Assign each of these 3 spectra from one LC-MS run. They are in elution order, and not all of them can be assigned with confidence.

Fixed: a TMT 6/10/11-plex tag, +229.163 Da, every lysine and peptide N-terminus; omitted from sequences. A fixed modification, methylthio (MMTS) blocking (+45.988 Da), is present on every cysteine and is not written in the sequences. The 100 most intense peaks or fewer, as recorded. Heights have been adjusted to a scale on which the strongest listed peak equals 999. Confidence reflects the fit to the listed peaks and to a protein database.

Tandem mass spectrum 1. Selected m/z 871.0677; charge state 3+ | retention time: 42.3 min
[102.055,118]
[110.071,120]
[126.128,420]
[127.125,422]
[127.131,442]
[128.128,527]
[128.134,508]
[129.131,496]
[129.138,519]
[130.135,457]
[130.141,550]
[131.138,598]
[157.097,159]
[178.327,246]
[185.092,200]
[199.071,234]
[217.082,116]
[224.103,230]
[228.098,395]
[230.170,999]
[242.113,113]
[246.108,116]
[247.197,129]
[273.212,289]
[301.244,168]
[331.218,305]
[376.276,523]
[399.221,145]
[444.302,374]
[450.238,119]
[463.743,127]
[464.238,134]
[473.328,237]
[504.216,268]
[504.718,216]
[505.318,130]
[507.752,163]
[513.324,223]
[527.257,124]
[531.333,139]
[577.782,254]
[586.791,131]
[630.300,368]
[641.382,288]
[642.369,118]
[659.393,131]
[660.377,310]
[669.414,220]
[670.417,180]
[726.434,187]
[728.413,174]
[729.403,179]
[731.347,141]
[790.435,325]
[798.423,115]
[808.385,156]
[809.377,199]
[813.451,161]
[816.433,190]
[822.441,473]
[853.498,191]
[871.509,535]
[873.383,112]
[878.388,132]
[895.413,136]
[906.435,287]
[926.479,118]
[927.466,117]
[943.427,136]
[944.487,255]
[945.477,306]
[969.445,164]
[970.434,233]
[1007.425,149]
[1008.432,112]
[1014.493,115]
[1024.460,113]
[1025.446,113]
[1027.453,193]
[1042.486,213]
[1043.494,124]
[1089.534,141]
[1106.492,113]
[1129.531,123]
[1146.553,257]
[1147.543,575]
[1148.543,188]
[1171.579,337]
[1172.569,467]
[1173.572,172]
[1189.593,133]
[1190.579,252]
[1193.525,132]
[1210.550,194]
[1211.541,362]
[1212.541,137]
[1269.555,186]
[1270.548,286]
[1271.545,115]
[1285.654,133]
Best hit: TLSQS[+79.9663]SESGTLPSGPPGHTM[+15.9949]EVS
Reliability: weak
Could also be: TLSQSS[+79.9663]ESGTLPSGPPGHTM[+15.9949]EVS (very weak); TLSQS[+79.9663]SESGTLPSGPP[+15.9949]GHTMEVS (very weak)
Peaks accounted for for the first candidate:
| m/z | ion |
|---|---|
| 873.383 | y8+ |
| 970.434 | y9+ +P |
| 1027.453 | y10+ +G |
| 1211.541 | y12+ +PS |
| 331.218 | b1+ +T |
| 444.302 | b2+ +L |
| 531.333 | b3+ +S |
| 659.393 | b4+ +Q |
| 809.377 | y8-CH4SO+ |
| 906.435 | y9-CH4SO+ |
| 1147.543 | y12-CH4SO+ |
| 1193.525 | y12-H2O+ |
| 513.324 | b3-H2O+ |
| 641.382 | b4-H2O+ |
| 642.369 | b4-NH3+ |
| 728.413 | b5-H3PO4+ |
| 808.385 | b5-H2O+ |
| 895.413 | b6-H2O+ |
| 944.487 | b7-H3PO4+ |
| 1024.460 | b7-H2O+ |
| 1025.446 | b7-NH3+ |
| 1189.593 | b10-H3PO4+ |
| 1269.555 | b10-H2O+ |
| 1270.548 | b10-NH3+ |
| 224.103 | int(PSG-H2O) |
| 228.098 | int(SGT-H2O) |
| 242.113 | int(PSG) |
| 246.108 | int(SGT) |
| 399.221 | int(TLPS) |
| 102.055 | imm. E |
| 110.071 | imm. H |
| 230.170 | cleaved tag |
| 126.128 | reporter |
| 127.125 | reporter |
| 127.131 | reporter |
| 128.128 | reporter |
| 128.134 | reporter |
| 129.131 | reporter |
| 129.138 | reporter |
| 130.135 | reporter |
| 130.141 | reporter |
| 131.138 | reporter |
| 1148.543 | y12-CH4SO+ iso1 |
| 1212.541 | y12+ iso1 |
| 1271.545 | b10-NH3+ iso1 |

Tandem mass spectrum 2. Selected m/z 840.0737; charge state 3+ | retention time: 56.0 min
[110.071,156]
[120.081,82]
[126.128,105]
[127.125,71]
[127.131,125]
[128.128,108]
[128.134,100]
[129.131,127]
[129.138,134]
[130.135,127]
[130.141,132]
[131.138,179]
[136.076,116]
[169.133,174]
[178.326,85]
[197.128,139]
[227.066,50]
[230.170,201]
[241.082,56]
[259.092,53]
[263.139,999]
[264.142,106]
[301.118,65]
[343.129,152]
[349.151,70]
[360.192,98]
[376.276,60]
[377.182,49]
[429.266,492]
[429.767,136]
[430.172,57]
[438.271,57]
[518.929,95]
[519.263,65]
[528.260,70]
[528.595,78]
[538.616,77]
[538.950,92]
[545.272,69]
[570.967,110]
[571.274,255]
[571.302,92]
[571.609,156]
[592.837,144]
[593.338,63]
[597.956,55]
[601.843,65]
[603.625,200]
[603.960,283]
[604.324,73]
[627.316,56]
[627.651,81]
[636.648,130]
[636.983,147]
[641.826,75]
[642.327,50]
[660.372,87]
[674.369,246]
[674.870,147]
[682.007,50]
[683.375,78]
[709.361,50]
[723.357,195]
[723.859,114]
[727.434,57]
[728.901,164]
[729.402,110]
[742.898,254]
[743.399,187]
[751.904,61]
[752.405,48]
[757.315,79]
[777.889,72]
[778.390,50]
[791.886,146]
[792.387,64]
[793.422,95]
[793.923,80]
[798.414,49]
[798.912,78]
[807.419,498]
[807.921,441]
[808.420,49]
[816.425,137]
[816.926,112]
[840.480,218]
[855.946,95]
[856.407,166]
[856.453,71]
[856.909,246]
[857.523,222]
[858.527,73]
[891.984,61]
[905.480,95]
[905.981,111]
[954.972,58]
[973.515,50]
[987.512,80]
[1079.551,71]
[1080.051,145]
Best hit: NSKS[+79.9663]PTEYHEPVYANPF
Reliability: very strong
Precursor mass error: +0.4 ppm
Share of listed intensity explained: 56%
Peptide ends: one end was not made by the enzyme
Peaks accounted for:
| m/z | ion |
|---|---|
| 263.139 | y2+ +PF |
| 377.182 | y3+ +N |
| 641.826 | b7++ |
| 723.357 | b8++ +Y |
| 791.886 | b9++ +H |
| 856.407 | b10++ +E |
| 857.523 | b4-H3PO4+ |
| 429.266 | b4-H3PO4++ |
| 592.837 | b7-H3PO4++ |
| 674.369 | b8-H3PO4++ |
| 742.898 | b9-H3PO4++ |
| 855.946 | b11-H3PO4++ |
| 905.480 | b12-H3PO4++ |
| 1079.551 | b15-H3PO4++ |
| 169.133 | int(PV-CO) |
| 197.128 | int(PV) |
| 349.151 | int(YAN) |
| 360.192 | int(PVY) |
| 430.172 | int(EYH) |
| 545.272 | int(PVYAN) |
| 642.327 | int(PVYANP) |
| 757.315 | int(PTEYHE) |
| 110.071 | imm. H |
| 120.081 | imm. F |
| 136.076 | imm. Y |
| 230.170 | cleaved tag |
| 126.128 | reporter |
| 127.125 | reporter |
| 127.131 | reporter |
| 128.128 | reporter |
| 128.134 | reporter |
| 129.131 | reporter |
| 129.138 | reporter |
| 130.135 | reporter |
| 130.141 | reporter |
| 131.138 | reporter |
| 264.142 | y2+ iso1 |
| 429.767 | b4-H3PO4++ iso1 |
| 593.338 | b7-H3PO4++ iso1 |
| 674.870 | b8-H3PO4++ iso1 |
| 723.859 | b8++ iso1 |
| 743.399 | b9-H3PO4++ iso1 |
| 792.387 | b9++ iso1 |
| 856.453 | b11-H3PO4++ iso1 |
| 856.909 | b10++ iso1 |
| 858.527 | b4-H3PO4+ iso1 |
| 905.981 | b12-H3PO4++ iso1 |
| 1080.051 | b15-H3PO4++ iso1 |

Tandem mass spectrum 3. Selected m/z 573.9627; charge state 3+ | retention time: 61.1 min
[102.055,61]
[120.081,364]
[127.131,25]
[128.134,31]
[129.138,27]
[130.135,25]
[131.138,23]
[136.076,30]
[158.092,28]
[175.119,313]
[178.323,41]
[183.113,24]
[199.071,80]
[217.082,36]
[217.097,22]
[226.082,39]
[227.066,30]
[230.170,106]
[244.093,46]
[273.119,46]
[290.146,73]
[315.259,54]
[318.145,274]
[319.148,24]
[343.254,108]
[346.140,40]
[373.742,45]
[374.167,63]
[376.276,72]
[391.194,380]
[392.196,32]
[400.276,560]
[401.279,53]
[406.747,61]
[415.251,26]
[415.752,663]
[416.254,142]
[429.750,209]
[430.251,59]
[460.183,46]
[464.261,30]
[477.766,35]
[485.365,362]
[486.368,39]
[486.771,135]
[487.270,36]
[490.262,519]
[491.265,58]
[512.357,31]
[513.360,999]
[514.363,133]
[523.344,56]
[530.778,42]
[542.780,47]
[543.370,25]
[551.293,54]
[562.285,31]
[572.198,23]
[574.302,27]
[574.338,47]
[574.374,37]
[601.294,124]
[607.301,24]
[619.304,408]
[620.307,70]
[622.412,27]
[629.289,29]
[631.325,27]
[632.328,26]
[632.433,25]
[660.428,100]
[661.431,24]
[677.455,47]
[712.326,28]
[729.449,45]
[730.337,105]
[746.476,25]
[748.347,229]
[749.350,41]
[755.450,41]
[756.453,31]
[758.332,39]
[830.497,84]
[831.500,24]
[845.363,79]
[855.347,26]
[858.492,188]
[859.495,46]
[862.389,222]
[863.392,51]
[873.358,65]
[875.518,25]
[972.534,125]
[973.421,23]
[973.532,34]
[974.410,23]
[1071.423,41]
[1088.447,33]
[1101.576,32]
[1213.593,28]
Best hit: IGIFS[-18.0106]ENEEVTDR
Reliability: strong
Precursor mass error: -0.9 ppm
Share of listed intensity explained: 71%
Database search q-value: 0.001
Peaks accounted for:
| m/z | ion |
|---|---|
| 175.119 | y1+ +R |
| 290.146 | y2+ +D |
| 391.194 | y3+ +T |
| 490.262 | y4+ +V |
| 619.304 | y5+ +E |
| 748.347 | y6+ +E |
| 862.389 | y7+ +N |
| 343.254 | b1+ +I |
| 400.276 | b2+ +G |
| 513.360 | b3+ +I |
| 660.428 | b4+ +F |
| 729.449 | b5+ +S[-18.0106] |
| 858.492 | b6+ +E |
| 972.534 | b7+ +N |
| 1101.576 | b8+ +E |
| 158.092 | y1-NH3+ |
| 273.119 | y2-NH3+ |
| 374.167 | y3-NH3+ |
| 601.294 | y5-H2O+ |
| 730.337 | y6-H2O+ |
| 845.363 | y7-NH3+ |
| 973.421 | y8-H2O+ |
| 974.410 | y8-NH3+ |
| 1213.593 | b9-NH3+ |
| 315.259 | a1+ |
| 485.365 | a3+ |
| 632.433 | a4+ |
| 830.497 | a6+ |
| 199.071 | int(S[-18.0106]E) |
| 217.082 | int(TD) |
| 217.097 | int(FS[-18.0106]) |
| 226.082 | int(EN-H2O) |
| 244.093 | int(EN) |
| 346.140 | int(FS[-18.0106]E) |
| 460.183 | int(FS[-18.0106]EN) |
| 102.055 | imm. E |
| 120.081 | imm. F |
| 230.170 | cleaved tag |
| 127.131 | reporter |
| 128.134 | reporter |
| 129.138 | reporter |
| 130.135 | reporter |
| 131.138 | reporter |
| 392.196 | y3+ iso1 |
| 401.279 | b2+ iso1 |
| 486.368 | a3+ iso1 |
| 491.265 | y4+ iso1 |
| 514.363 | b3+ iso1 |
| 620.307 | y5+ iso1 |
| 661.431 | b4+ iso1 |
| 749.350 | y6+ iso1 |
| 831.500 | a6+ iso1 |
| 859.495 | b6+ iso1 |
| 863.392 | y7+ iso1 |
| 973.532 | b7+ iso1 |

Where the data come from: Sample from Mus musculus. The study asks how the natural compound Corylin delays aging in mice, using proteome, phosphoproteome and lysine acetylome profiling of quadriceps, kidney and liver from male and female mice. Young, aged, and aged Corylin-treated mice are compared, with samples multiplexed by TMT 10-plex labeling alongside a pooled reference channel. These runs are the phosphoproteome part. Proteolysis: trypsin. Instrument used: Orbitrap Fusion Lumos.